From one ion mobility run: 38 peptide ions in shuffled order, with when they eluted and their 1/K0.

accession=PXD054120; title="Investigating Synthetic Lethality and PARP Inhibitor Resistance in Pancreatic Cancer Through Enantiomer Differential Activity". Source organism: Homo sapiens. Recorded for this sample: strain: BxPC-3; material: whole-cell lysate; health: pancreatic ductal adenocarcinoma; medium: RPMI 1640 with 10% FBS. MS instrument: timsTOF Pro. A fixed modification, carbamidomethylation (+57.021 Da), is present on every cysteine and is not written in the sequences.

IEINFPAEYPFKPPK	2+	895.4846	42.7	1.132
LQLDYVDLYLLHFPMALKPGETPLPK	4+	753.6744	54.8	1.015
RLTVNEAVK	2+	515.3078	15.5	0.868
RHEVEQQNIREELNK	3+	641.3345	15.7	0.862
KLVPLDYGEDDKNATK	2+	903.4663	23.4	1.104
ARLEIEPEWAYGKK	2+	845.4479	29.0	1.064
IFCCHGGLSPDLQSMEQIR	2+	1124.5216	37.5	1.200
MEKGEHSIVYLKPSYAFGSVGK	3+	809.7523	30.8	0.977
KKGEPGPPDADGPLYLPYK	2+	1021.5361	30.4	1.174
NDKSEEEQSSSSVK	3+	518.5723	10.1	0.791
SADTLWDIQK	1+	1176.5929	33.9	1.251
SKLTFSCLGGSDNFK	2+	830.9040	31.0	1.076
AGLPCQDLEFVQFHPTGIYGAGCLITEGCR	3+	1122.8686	49.8	1.118
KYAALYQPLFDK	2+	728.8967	34.1	1.018
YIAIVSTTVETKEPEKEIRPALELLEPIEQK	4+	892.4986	45.6	1.010
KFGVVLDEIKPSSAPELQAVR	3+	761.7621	37.7	0.932
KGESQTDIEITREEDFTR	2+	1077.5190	25.9	1.178
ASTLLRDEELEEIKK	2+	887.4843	26.7	1.112
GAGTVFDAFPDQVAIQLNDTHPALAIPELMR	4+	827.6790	57.8	1.060
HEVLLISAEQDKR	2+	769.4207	21.4	1.080
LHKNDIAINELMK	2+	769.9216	26.8	1.029
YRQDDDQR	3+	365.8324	7.1	0.684
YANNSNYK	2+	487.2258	10.7	0.825
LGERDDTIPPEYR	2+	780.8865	24.3	1.020
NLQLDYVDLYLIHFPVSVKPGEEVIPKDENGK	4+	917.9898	51.4	1.130
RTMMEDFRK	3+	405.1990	16.6	0.734
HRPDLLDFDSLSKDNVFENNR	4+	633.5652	39.9	0.922
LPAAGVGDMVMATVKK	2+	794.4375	35.8	1.132
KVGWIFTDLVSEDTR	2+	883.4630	45.8	1.112
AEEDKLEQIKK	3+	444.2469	14.9	0.729
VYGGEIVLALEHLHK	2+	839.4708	41.7	1.179
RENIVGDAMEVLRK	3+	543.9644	34.9	0.846
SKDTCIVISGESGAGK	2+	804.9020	19.3	1.040
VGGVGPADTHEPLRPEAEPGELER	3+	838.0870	27.3	1.027
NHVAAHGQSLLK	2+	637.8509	12.2	0.977
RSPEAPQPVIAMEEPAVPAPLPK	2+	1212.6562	39.1	1.283
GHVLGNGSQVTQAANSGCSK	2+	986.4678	17.0	1.127
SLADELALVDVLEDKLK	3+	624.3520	56.9	0.933